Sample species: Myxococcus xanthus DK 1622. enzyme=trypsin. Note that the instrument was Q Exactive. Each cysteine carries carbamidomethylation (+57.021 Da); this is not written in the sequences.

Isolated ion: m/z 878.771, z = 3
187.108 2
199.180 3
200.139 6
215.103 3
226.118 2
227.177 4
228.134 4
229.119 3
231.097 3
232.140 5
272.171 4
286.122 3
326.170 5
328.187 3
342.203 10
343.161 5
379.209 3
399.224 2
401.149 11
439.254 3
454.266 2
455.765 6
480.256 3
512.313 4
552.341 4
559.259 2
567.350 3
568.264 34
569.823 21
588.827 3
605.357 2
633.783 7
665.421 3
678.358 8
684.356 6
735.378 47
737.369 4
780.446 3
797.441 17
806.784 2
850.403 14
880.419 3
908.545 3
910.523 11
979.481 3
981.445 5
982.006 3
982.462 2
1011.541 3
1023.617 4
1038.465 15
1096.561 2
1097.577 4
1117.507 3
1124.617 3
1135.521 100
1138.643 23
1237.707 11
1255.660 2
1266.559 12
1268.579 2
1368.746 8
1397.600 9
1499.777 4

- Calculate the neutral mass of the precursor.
  2633.291 Da, found by subtracting 1.00728 from the m/z and multiplying the difference by 3.

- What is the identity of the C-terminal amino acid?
  R, that is, arginine.

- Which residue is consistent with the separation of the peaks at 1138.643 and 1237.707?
  The distance between the peaks is 99.064, which fits the residue mass of valine (V), 99.068.

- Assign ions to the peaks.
  187.108: internal DV-CO, 199.180: internal LI-CO, 215.103: internal DV, 227.177: internal LI, 229.119: internal DL, 231.097: b2, 232.140: y2, 286.122: internal MPG, 326.170: internal PDL, 328.187: internal LDV, 342.203: internal DLI, 379.209: y3, 399.224: b7 2+, 401.149: internal PGMD, 439.254: internal PDLI, 454.266: internal KPDL, 455.765: b8 2+, 480.256: y4, 512.313: b9 2+, 552.341: internal PDLIL, 559.259: y11-H2O 2+, 568.264: y11 2+, 569.823: b10 2+, 633.783: y12 2+, 665.421: internal PDLILL, 678.358: y6, 684.356: b6, 735.378: y7, 797.441: b7, 850.403: y8, 910.523: b8, 981.445: y9, 1023.617: b9, 1038.465: y10, 1117.507: y11-H2O, 1135.521: y11, 1138.643: b10, 1237.707: b11, 1266.559: y12, 1368.746: b12, 1397.600: y13, 1499.777: b13

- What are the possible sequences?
  TEKPDLILLDVMMPGMDGPTTFGR
Confidence: 99%
Competing matches: none close

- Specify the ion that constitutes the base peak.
  m/z 1135.521 is assigned as y11, that is, the last 11 residues (PGMDGPTTFGR), charge 1+.

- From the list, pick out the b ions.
  b2, b6, b7, b8, b9, b10, b11, b12 and b13.

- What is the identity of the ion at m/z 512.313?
  The peak at m/z 512.313 belongs to b9 2+, i.e. the first 9 residues (TEKPDLILL), charge 2+.

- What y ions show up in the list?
  y2, y3, y4, y6, y7, y8, y9, y10, y11, y12 and y13.